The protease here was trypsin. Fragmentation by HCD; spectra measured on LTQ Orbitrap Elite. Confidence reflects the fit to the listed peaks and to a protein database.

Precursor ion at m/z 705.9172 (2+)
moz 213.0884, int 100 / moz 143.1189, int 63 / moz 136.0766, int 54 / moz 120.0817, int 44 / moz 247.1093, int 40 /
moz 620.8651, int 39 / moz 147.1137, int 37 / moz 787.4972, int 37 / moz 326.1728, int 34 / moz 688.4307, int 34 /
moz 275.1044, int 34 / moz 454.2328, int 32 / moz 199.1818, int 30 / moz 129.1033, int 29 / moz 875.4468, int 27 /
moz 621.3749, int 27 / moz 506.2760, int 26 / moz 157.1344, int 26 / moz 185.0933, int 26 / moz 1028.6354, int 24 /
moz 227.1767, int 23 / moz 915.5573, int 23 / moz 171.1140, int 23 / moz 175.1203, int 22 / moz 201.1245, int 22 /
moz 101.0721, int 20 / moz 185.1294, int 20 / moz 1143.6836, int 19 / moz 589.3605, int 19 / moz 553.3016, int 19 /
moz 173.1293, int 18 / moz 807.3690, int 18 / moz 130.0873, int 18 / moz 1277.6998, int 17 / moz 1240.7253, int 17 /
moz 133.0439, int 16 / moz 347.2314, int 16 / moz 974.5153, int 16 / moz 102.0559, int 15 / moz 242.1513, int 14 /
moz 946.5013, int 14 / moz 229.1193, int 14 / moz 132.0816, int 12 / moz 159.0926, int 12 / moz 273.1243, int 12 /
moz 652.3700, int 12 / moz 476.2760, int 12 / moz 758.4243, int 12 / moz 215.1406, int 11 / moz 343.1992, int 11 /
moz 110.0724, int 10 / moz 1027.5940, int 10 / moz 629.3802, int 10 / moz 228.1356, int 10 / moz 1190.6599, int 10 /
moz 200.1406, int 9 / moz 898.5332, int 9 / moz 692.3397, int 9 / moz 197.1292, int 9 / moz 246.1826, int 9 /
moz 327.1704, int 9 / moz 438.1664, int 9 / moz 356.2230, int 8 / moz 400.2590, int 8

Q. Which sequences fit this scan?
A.
  AVPDLQVVLETVK	99%

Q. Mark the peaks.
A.
m/z 143.12: a2
m/z 620.87: y11²⁺
m/z 147.11: y1
m/z 787.50: y7
m/z 326.17: int. PDL
m/z 688.43: y6
m/z 454.23: int. PDLQ
m/z 129.10: y1-H2O
m/z 1028.64: y9
m/z 915.56: y8
m/z 171.11: b2
m/z 101.07: immonium Q
m/z 589.36: y5
m/z 553.30: int. PDLQV
m/z 130.09: y1-NH3
m/z 1240.73: y11
m/z 347.23: y3
m/z 102.06: immonium E
m/z 652.37: int. PDLQVV
m/z 476.28: y4
m/z 898.53: y8-NH3
m/z 246.18: y2

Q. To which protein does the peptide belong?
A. Inositol hexakisphosphate and diphosphoinositol-pentakisphosphate kinase (VIP1, A0A1D8PMU9), residues 182 to 194.

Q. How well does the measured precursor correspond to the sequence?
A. The calculated m/z comes out at 705.9138, for an error of +4.9 ppm.

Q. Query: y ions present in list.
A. y1, y2, y3, y4, y5, y6, y7, y8, y9 and y11.

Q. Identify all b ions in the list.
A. b2.